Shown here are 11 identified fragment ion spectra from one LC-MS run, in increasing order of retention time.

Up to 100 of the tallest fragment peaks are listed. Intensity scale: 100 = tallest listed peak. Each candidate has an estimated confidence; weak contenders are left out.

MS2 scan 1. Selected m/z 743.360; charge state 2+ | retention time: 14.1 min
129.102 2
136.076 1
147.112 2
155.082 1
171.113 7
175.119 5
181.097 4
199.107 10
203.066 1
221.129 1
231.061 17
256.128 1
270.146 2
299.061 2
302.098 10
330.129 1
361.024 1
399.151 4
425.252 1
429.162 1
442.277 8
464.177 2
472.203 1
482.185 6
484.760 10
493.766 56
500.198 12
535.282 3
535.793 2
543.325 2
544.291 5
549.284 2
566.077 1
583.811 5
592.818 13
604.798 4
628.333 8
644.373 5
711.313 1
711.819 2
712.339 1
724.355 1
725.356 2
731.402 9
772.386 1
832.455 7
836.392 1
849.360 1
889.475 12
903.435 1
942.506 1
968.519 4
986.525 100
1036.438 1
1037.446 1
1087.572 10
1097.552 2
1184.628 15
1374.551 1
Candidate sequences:
- N(deam)DAPTPGTSTTPGLR (prob. 99%)
Source protein: Transducin-like enhancer protein 3 (TLE3, Q04726); Order not fixed by the main ion series: N1-D2, P12-L14
Fragment ions: int(PG) = 155.082 | int(GL) = 171.113 | y1 = 175.119 | int(PT-18) = 181.097 | int(PT) = 199.107 | a2 = 203.066 | b2 = 231.061 | int(TPG) = 256.128 | int(APT) = 270.146 | b3 = 302.098 | b4 = 399.151 | y4-17 = 425.252 | y4 = 442.277 | a5 = 472.203 | b5-18 = 482.185 | y10-18^2 = 484.760 | y10^2 = 493.766 | b5 = 500.198 | y11-18^2 = 535.282 | y5 = 543.325 | y11^2 = 544.291 | y12-18^2 = 583.811 | y12^2 = 592.818 | y13^2 = 628.333 | y6 = 644.373 | y7 = 731.402 | y8 = 832.455 | y9 = 889.475 | y10-18 = 968.519 | y10 = 986.525 | y11 = 1087.572 | y12 = 1184.628

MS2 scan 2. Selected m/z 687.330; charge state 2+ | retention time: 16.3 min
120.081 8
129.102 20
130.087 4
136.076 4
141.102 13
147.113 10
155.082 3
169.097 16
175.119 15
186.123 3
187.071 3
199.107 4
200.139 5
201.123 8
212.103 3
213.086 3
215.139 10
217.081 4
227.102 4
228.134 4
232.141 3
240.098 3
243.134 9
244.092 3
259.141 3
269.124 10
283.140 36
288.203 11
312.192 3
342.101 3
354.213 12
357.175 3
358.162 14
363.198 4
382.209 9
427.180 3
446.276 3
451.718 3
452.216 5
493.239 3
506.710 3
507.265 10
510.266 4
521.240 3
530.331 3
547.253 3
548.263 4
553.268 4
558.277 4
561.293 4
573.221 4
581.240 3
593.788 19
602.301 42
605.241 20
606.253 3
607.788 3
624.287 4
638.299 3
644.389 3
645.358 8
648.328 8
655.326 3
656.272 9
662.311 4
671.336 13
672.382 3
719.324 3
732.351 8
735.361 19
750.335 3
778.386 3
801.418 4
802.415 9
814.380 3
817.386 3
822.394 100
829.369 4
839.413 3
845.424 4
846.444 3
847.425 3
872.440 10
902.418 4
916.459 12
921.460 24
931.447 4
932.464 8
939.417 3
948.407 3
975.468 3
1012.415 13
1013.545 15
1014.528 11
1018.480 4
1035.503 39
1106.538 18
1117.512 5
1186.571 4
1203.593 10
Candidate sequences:
- (ac)-GAPANVSSSDLTGR (prob. 90%)
Source protein: Casein kinase I isoform epsilon (CSNK1E, P49674); Order not fixed by the main ion series: G1-A2, L11-T12
Fragment ions: y1 = 175.119 | y2 = 232.141 | int(PAN) = 283.140 | int(PANV) = 382.209 | y4 = 446.276 | y5 = 561.293 | y12-17^2 = 593.788 | y12^2 = 602.301 | y6 = 648.328 | y7 = 735.361 | y8 = 822.394 | y9 = 921.460 | y10-17 = 1018.480 | y10 = 1035.503 | y11 = 1106.538 | y12-17 = 1186.571 | y12 = 1203.593

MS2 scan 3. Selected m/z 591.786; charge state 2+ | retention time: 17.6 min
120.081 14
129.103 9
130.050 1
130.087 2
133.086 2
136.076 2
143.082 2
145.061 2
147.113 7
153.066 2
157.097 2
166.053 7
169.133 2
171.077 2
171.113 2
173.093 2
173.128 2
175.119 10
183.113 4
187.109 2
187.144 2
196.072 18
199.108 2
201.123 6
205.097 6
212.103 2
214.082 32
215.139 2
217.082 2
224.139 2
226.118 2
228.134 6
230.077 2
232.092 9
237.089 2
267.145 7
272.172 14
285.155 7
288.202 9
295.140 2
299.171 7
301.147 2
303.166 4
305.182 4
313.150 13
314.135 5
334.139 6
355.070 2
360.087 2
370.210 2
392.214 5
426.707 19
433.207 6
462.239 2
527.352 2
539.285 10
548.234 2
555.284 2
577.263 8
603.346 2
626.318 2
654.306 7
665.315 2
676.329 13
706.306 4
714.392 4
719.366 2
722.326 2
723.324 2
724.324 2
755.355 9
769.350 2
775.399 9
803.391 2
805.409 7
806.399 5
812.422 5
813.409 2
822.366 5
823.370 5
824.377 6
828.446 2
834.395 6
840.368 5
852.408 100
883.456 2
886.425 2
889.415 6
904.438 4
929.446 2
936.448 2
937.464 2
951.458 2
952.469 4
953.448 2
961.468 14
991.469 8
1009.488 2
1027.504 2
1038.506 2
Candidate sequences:
- (carb)-STVPTDFSSAK (prob. 99%)
Source protein: Leukocyte surface antigen CD47 (CD47, Q08722); Order not fixed by the main ion series: S1-T2, S9-A10
Fragment ions: imm. F = 120.081 | y1-18 = 129.103 | y1-17 = 130.087 | y1 = 147.113 | int(PT-28) = 171.113 | int(PT) = 199.108 | y2-17 = 201.123 | b2-18 = 214.082 | int(TD) = 217.082 | b2 = 232.092 | a3 = 303.166 | y3 = 305.182 | b3-18 = 313.150 | int(PTD) = 314.135 | y4 = 392.214 | y8^2 = 426.707 | y5 = 539.285 | int(PTDFS) = 548.234 | y6 = 654.306 | y7 = 755.355 | y8-18 = 834.395 | y8 = 852.408

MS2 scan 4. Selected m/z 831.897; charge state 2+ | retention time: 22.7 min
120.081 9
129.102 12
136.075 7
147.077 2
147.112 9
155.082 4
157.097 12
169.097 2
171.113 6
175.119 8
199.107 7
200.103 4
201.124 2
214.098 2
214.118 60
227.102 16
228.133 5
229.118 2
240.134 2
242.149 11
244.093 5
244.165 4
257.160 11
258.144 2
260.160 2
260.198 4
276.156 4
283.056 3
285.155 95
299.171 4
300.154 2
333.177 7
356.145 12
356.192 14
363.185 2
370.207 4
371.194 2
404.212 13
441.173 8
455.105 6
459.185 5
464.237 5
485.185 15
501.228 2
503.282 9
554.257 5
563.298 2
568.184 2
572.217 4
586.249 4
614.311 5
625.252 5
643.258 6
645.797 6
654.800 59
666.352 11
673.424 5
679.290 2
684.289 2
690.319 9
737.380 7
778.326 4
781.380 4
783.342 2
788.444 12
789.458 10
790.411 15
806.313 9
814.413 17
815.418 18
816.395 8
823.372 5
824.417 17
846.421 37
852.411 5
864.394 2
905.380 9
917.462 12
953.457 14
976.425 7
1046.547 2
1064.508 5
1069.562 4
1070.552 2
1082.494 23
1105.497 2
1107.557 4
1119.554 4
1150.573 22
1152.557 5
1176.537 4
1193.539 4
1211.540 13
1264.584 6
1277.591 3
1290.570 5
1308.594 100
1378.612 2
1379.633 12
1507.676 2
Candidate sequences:
- (ac)-LGAAPEEESAYVAGEK (prob. 99%)
Source protein: NSFL1 cofactor p47 (NSFL1C, Q9UNZ2); Order not fixed by the main ion series: G2-A3
Fragment ions: y1-18 = 129.102 | imm. Y = 136.075 | y1 = 147.112 | int(GAA) = 200.103 | int(VAG) = 228.133 | int(AAP) = 240.134 | y2-18 = 258.144 | y2 = 276.156 | y3 = 333.177 | int(PEE) = 356.145 | y4 = 404.212 | int(PEEE) = 485.185 | y5 = 503.282 | int(PEEES) = 572.217 | int(PEEESA) = 643.258 | y12-18^2 = 645.797 | y12^2 = 654.800 | y6 = 666.352 | y13^2 = 690.319 | y7 = 737.380 | y8 = 824.417 | y9 = 953.457 | y10 = 1082.494 | y11-18 = 1193.539 | y11 = 1211.540 | y12-18 = 1290.570 | y12 = 1308.594 | y13 = 1379.633 | y15 = 1507.676

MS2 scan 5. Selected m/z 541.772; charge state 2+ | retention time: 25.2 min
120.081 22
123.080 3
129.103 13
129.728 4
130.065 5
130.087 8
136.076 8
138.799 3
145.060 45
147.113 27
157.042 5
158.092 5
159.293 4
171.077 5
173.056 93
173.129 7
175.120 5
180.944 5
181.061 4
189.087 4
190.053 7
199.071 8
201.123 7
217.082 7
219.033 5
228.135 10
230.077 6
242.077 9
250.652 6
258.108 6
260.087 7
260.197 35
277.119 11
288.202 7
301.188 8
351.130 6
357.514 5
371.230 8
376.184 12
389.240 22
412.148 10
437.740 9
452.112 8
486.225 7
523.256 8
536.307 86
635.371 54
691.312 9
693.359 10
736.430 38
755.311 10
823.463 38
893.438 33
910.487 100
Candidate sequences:
- (carb)-ESSTVFELK (prob. 99%)
Source protein: Elongin-B (ELOB, Q15370); Order not fixed by the main ion series: none
Fragment ions: imm. F = 120.081 | y1-18 = 129.103 | y1-17 = 130.087 | a1 = 145.060 | y1 = 147.113 | int(ST-18) = 171.077 | b1 = 173.056 | int(TV-28) = 173.129 | int(ST) = 189.087 | int(TV) = 201.123 | b2-18 = 242.077 | b2 = 260.087 | y2 = 260.197 | int(FE) = 277.119 | y3-18 = 371.230 | int(VFE) = 376.184 | y3 = 389.240 | y4 = 536.307 | y5 = 635.371 | y6 = 736.430 | y7 = 823.463 | y8 = 910.487

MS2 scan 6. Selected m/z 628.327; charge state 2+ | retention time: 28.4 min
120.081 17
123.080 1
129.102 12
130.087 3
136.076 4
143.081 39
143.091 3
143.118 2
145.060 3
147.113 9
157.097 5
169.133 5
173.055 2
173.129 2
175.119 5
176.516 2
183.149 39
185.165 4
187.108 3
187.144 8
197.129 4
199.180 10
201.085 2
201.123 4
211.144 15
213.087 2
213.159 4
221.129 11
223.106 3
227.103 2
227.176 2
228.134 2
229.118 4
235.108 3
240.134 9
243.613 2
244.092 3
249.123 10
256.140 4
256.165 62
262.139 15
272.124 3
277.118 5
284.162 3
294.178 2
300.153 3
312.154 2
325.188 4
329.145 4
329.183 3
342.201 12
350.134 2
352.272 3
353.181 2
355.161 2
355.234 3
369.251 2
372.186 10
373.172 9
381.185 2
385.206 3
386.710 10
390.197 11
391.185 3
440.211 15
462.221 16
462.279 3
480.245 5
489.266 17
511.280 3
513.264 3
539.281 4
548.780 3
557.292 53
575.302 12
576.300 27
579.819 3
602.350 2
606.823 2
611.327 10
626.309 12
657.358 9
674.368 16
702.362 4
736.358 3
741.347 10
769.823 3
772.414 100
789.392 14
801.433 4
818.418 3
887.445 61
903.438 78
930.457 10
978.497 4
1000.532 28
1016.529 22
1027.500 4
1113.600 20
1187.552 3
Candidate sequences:
- (carb)-VPINDVLAEDK (prob. 99%)
Source protein: Small ribosomal subunit protein mS22 (MRPS22, P82650); Order not fixed by the main ion series: none
Fragment ions: y1-18 = 129.102 | y1-17 = 130.087 | b1 = 143.081 | y1 = 147.113 | b2 = 240.134 | y2 = 262.139 | int(PIN) = 325.188 | int(NDV) = 329.145 | y3-18 = 373.172 | y3 = 391.185 | int(PIND) = 440.211 | y4 = 462.221 | int(PINDV) = 539.281 | y10-17^2 = 548.780 | y10^2 = 557.292 | y5 = 575.302 | y6 = 674.368 | y7 = 789.392 | y8 = 903.438 | y9 = 1016.529

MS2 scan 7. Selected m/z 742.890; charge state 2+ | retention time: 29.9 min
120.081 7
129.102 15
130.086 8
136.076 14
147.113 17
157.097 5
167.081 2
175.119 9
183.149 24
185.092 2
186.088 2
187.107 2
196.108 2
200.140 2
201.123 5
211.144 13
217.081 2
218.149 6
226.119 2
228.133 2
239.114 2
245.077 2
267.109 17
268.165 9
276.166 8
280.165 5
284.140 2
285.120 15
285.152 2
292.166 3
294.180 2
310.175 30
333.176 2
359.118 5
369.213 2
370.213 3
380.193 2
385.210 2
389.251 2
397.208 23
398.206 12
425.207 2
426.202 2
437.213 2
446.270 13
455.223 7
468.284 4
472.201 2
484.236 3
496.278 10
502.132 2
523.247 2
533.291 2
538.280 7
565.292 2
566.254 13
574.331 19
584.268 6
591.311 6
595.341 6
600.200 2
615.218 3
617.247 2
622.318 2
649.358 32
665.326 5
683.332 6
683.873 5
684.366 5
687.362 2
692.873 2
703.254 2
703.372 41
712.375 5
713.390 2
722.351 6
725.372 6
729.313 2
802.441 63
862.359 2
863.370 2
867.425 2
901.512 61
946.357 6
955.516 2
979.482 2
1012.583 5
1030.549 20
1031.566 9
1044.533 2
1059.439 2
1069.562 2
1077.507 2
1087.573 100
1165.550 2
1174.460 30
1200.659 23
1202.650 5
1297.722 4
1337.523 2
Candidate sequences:
- (carb)-GSPLGEVVEQGITR (prob. 99%)
Source protein: Small ribosomal subunit protein mS29 (DAP3, P51398); Order not fixed by the main ion series: none
Fragment ions: int(SP-28) = 157.097 | int(SP-18) = 167.081 | y1 = 175.119 | int(PL-28) = 183.149 | int(SP) = 185.092 | int(QG) = 186.088 | int(PL) = 211.144 | b3-18 = 267.109 | int(PLG) = 268.165 | y2 = 276.166 | b3 = 285.120 | b4-18 = 380.193 | int(GEVV) = 385.210 | y3 = 389.251 | int(PLGE) = 397.208 | b4 = 398.206 | b5-18 = 437.213 | y4 = 446.270 | b5 = 455.223 | int(PLGEV) = 496.278 | b6-18 = 566.254 | y5 = 574.331 | b6 = 584.268 | int(PLGEVV) = 595.341 | y12^2 = 649.358 | b7-18 = 665.326 | b7 = 683.332 | y13-18^2 = 683.873 | y13-17^2 = 684.366 | y13^2 = 692.873 | y6 = 703.372 | y7 = 802.441 | y8 = 901.512 | y9 = 1030.549 | y10-18 = 1069.562 | y10 = 1087.573 | y11 = 1200.659 | y12 = 1297.722

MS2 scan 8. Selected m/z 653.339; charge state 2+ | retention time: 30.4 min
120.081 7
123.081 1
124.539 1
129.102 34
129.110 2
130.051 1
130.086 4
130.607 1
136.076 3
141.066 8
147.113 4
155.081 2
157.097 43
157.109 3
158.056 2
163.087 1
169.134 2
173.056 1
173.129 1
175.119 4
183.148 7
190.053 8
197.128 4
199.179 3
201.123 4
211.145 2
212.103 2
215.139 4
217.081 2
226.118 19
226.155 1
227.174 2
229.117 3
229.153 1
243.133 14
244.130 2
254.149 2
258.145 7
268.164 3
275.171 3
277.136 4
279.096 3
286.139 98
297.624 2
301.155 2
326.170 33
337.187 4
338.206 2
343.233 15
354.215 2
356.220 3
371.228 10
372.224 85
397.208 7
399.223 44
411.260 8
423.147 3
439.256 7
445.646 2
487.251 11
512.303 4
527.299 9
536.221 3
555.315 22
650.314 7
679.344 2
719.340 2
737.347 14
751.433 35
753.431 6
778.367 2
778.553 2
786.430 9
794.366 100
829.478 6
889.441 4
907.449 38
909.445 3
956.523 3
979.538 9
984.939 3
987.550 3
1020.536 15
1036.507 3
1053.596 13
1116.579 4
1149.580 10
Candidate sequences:
- (carb)-IELLGSYDPQK (prob. 99%)
Source protein: Low molecular weight phosphotyrosine protein phosphatase (ACP1, P24666); Order not fixed by the main ion series: none
Fragment ions: a1 = 129.102 | y1-17 = 130.086 | imm. Y = 136.076 | y1 = 147.113 | b1 = 157.097 | int(LL-28) = 199.179 | int(EL-28) = 215.139 | int(PQ) = 226.118 | int(LL) = 227.174 | int(EL) = 243.133 | a2 = 258.145 | y2 = 275.171 | int(YD) = 279.096 | b2 = 286.139 | int(ELL-18) = 338.206 | y3-18 = 354.215 | int(ELL) = 356.220 | a3 = 371.228 | y3 = 372.224 | b3 = 399.223 | int(GSYD) = 423.147 | y4 = 487.251 | b4 = 512.303 | y5 = 650.314 | y6-18 = 719.340 | y6 = 737.347 | y7 = 794.366 | y8-18 = 889.441 | y8 = 907.449 | y9 = 1020.536 | y10 = 1149.580

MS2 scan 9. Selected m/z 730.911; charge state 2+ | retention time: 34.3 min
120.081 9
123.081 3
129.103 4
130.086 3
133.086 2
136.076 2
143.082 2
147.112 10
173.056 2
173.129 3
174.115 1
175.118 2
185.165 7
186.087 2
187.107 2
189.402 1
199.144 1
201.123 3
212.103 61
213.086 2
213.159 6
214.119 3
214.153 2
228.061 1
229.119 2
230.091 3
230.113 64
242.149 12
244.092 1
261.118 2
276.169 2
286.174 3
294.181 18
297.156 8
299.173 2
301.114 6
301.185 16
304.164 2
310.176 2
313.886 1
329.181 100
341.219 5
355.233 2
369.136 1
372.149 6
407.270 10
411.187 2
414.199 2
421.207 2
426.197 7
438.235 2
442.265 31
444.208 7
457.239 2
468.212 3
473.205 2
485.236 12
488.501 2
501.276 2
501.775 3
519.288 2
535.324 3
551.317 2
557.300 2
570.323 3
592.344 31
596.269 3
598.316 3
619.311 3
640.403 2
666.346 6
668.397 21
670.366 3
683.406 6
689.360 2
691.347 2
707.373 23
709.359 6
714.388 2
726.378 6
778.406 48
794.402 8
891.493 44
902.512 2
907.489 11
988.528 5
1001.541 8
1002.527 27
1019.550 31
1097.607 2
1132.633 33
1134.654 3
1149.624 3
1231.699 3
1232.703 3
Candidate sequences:
- (carb)-SVVLQLADGQIFK (prob. 99%)
Source protein: Elongator complex protein 1 (ELP1, O95163); Order not fixed by the main ion series: S1-V2, Q10-I11
Fragment ions: imm. F = 120.081 | y1-18 = 129.103 | y1-17 = 130.086 | y1 = 147.112 | int(DG) = 173.056 | int(VL-28) = 185.165 | int(GQ) = 186.087 | int(VV) = 199.144 | b2-18 = 212.103 | int(VL) = 213.159 | int(LQ-28) = 214.153 | b2 = 230.113 | int(LQ) = 242.149 | int(ADG) = 244.092 | y2-18 = 276.169 | y2 = 294.181 | int(GQI) = 299.173 | int(DGQ) = 301.114 | a3 = 301.185 | b3 = 329.181 | int(VLQ) = 341.219 | int(LQL) = 355.233 | int(ADGQ) = 372.149 | int(DGQI) = 414.199 | b4 = 442.265 | y9-18^2 = 501.276 | y4 = 535.324 | b5 = 570.323 | y5 = 592.344 | b6 = 683.406 | y6-18 = 689.360 | y6 = 707.373 | y7 = 778.406 | y8 = 891.493 | y9-18 = 1001.541 | y9-17 = 1002.527 | y9 = 1019.550 | y10 = 1132.633 | b11-18 = 1149.624 | y11 = 1231.699 | y11 isotope = 1232.703

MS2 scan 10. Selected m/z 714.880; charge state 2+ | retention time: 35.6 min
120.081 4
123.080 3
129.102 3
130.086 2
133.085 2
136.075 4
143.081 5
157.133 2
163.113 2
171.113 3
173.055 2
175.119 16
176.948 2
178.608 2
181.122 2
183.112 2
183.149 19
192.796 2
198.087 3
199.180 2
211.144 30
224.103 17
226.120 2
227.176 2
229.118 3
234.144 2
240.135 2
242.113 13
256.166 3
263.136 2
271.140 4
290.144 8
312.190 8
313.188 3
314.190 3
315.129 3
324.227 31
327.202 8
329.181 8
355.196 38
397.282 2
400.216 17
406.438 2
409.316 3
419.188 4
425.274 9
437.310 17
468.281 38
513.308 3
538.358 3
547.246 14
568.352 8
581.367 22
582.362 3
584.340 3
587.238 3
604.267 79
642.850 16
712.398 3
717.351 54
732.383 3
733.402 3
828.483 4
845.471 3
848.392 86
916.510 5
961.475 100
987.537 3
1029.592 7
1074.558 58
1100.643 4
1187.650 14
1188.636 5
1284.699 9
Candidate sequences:
- (carb)-TPLLLMLGQEDR (prob. 99%)
Source protein: Acylamino-acid-releasing enzyme (APEH, P13798); Order not fixed by the main ion series: none
Fragment ions: int(LG) = 171.113 | y1 = 175.119 | int(PL-28) = 183.149 | int(LL-28) = 199.180 | int(PL) = 211.144 | b2-18 = 224.103 | int(LL) = 227.176 | b2 = 242.113 | y2 = 290.144 | int(GQE) = 315.129 | int(PLL) = 324.227 | a3 = 327.202 | b3 = 355.196 | y3 = 419.188 | int(PLLL) = 437.310 | b4 = 468.281 | y4 = 547.246 | int(PLLLM) = 568.352 | b5 = 581.367 | y5-17 = 587.238 | y5 = 604.267 | y11^2 = 642.850 | b6 = 712.398 | y6 = 717.351 | y7 = 848.392 | y8 = 961.475 | y9 = 1074.558 | y10 = 1187.650 | y11 = 1284.699

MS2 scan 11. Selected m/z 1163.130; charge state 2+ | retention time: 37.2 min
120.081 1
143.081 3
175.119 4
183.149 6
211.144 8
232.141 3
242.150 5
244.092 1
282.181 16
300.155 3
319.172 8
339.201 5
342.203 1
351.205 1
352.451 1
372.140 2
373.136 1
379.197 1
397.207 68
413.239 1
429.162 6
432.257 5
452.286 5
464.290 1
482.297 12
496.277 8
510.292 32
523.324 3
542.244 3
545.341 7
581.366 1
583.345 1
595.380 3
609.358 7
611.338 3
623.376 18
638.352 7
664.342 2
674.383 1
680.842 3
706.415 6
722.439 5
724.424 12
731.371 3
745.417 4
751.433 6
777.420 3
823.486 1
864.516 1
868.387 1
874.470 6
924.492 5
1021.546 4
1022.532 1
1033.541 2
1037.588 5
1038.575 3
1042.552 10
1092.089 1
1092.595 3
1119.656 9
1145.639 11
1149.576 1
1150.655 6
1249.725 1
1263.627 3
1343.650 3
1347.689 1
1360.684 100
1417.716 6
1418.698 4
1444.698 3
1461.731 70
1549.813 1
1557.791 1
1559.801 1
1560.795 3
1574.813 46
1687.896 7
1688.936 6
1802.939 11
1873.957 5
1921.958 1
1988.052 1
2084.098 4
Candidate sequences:
- (carb)-VVPLADIITPNQFEAELLSGR (prob. 99%)
Source protein: Pyridoxal kinase (PDXK, O00764); Order not fixed by the main ion series: Q12-F13
Fragment ions: imm. F = 120.081 | b1 = 143.081 | y1 = 175.119 | int(PL-28) = 183.149 | int(PL) = 211.144 | y2 = 232.141 | b2 = 242.150 | int(PLA) = 282.181 | int(LAD) = 300.155 | y3 = 319.172 | b3 = 339.201 | int(DII) = 342.203 | int(PLAD) = 397.207 | int(LADI) = 413.239 | y4 = 432.257 | b4 = 452.286 | int(PLADI) = 510.292 | b5 = 523.324 | y5 = 545.341 | int(PLADII) = 623.376 | b6 = 638.352 | y6 = 674.383 | y12^2 = 680.842 | y13^2 = 731.371 | y7 = 745.417 | b7 = 751.433 | b8 = 864.516 | y8 = 874.470 | y19-18^2 = 1033.541 | y19^2 = 1042.552 | y20^2 = 1092.089 | y20^2 isotope = 1092.595 | y10 = 1149.576 | y11 = 1263.627 | y12-17 = 1343.650 | y12 = 1360.684 | y13-17 = 1444.698 | y13 = 1461.731 | y14-17 = 1557.791 | y14 = 1574.813 | y15 = 1687.896 | y16 = 1802.939 | y17 = 1873.957 | y19 = 2084.098

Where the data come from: Derived from Homo sapiens. Proteins were digested with trypsin. The technique used to fragment the peptides was HCD.